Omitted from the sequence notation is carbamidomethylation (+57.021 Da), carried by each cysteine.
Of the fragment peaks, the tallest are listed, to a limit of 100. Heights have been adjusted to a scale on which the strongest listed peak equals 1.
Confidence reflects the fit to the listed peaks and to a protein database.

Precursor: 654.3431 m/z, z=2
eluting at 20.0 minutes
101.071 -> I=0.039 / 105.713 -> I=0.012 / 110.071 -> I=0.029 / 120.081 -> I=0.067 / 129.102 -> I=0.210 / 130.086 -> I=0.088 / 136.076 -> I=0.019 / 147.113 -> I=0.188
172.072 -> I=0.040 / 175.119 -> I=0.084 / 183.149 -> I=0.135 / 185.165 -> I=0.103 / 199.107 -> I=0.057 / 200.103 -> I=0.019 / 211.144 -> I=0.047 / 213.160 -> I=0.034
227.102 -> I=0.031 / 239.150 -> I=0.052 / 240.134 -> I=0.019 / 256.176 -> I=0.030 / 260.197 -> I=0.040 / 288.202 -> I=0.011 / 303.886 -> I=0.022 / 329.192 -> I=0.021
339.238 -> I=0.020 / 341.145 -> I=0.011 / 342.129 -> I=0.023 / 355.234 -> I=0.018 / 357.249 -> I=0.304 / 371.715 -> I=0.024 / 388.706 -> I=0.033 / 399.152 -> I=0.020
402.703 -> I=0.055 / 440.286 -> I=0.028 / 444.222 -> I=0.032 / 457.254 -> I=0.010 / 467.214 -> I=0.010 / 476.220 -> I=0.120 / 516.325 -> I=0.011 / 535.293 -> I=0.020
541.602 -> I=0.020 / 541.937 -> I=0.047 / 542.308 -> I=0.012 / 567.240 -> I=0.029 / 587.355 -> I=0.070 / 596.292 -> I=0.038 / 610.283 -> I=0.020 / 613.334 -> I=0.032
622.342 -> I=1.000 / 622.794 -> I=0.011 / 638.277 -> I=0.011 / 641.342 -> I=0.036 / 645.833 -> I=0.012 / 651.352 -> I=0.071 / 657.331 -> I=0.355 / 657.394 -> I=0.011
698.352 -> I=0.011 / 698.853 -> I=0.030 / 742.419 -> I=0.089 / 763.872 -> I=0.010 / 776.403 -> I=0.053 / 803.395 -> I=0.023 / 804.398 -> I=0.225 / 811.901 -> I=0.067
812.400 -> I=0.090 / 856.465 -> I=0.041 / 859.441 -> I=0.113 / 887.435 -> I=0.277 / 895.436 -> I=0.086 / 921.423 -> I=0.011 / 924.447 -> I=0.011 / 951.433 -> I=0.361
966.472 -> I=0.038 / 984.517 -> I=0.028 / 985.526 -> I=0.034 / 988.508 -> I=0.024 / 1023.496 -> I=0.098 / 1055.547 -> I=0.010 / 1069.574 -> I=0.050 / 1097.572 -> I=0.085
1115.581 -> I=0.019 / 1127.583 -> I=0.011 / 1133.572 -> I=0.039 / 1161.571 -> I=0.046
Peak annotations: 101.071 imm(Q) | 120.081 imm(F) | 129.102 y1-H2O+ | 130.086 y1-NH3+ | 147.113 y1+ | 239.150 b2-NH3+ | 256.176 b2+ | 260.197 y2+ | 339.238 y3-H2O+ | 357.249 y3+ | 402.703 b7++ | 440.286 y4-CH4SO+ | 467.214 b8-H2O++ | 476.220 b8++ | 542.308 b5+ | 587.355 y5-CH4SO+ | 596.292 y10-NH3++ | 622.342 p-CH4SO++ | 645.833 p-NH3++ | 651.352 y5+ | 657.331 b6+ | 776.403 a7+ | 804.398 b7+ | 887.435 b8-CH4SO+ | 924.447 y8+ | 951.433 b8+ | 988.508 y9-CH4SO+ | 1097.572 b10-CH4SO+ | 1133.572 a10+ | 1161.571 b10+
Sequence: VRQSADFM(+15.99)PLK (0.99)
Mods: oxidation on M8 | Formula: C57H94N16O17S | Theoretical neutral mass: 1306.6704 Da | Error: +1.0 ppm | Explained intensity: 67% | Bond coverage: 8 of 10 | Protein's organism: Homo sapiens | Measured neutral mass: 1306.672 Da | Residues whose order the peaks leave open: V1-R2, S4-A5

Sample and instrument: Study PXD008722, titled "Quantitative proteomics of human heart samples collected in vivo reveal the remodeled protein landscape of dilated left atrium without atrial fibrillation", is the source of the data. Sample origin: Homo sapiens. Sample details: material: right atrium biopsy; clinical group: mitral valve regurgitation; fraction: 7. The peptides result from digestion with trypsin. Instrument: Q Exactive (fragmentation by HCD).